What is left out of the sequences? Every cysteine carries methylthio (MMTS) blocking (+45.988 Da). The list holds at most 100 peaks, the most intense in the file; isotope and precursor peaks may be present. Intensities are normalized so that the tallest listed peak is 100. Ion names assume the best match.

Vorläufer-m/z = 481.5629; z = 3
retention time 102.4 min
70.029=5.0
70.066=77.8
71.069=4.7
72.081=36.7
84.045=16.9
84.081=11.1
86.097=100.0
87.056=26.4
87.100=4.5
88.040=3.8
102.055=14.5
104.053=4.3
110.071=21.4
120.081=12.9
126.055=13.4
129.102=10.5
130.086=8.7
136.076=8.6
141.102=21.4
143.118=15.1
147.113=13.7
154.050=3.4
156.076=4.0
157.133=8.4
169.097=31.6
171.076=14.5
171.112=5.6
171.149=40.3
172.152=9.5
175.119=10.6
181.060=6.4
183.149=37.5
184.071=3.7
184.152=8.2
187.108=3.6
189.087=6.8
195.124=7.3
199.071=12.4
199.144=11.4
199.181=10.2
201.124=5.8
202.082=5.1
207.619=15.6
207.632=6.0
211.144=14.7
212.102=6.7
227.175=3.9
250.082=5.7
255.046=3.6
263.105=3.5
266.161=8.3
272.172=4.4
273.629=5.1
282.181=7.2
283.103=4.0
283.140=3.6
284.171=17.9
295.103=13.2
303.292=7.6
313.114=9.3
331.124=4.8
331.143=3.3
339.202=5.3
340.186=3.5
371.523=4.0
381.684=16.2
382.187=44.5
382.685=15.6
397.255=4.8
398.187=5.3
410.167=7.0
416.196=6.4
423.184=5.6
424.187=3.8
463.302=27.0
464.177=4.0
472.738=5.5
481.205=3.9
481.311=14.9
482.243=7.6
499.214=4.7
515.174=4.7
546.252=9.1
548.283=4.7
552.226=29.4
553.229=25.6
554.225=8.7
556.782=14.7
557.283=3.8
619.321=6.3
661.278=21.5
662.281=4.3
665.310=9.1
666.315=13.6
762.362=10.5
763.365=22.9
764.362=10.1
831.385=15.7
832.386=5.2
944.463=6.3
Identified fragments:
147.113	y1
284.171	y2
397.255	y3
546.252	y4
273.629	y4^2+
661.278	y5
331.143	y5^2+
831.385	y7
416.196	y7^2+
944.463	y8
472.738	y8^2+
556.782	y10^2+
371.523	y10^3+
331.124	b3
499.214	b5
129.102	y1-H2O
130.086	y1-NH3
266.161	y2-H2O
199.071	b2-H2O
313.114	b3-H2O
410.167	b4-H2O
102.055	a1
189.087	a2
282.181	int. PAL
283.140	int. NPA
339.202	int. PALG
515.174	int. DCLH
70.066	immonium P
84.045	immonium E-H2O
84.081	immonium K-NH3
86.097	immonium L/I
87.056	immonium N
88.040	immonium D
110.071	immonium H
71.069	immonium P isotope
87.100	immonium L/I isotope
557.283	y10^2+ isotope
662.281	y5 isotope
832.386	y7 isotope
Call: ESNPALGIDCLHK, near certain
Matched intensity: 42% | Bonds covered: 8 of 12 | Taxon: Mus musculus | Neutral mass: 1441.667 Da | Residues the ladder does not order: E1-N3, P4-A5, G7-I8
Apparently also in the isolation window: VVPIEVCR/2 at m/z 480.75, with y1 175.119, b2 199.144, y3 423.184, y4 552.226, y5 665.310, y6 762.362

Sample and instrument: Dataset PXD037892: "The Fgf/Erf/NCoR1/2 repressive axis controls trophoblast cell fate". This one is from Mus musculus. Conditions of this sample: strain: TSGFP trophoblast stem cell line; material: trophoblast stem cells; genotype: Tbl1x-3xFlag overexpression; treatment: PD0325901; dose: 3 µM; extract: anti-FLAG co-immunoprecipitation of nuclear extract, on-bead digest; method: Q Exactive HF. Digestion protease: trypsin. Fragmentation by HCD.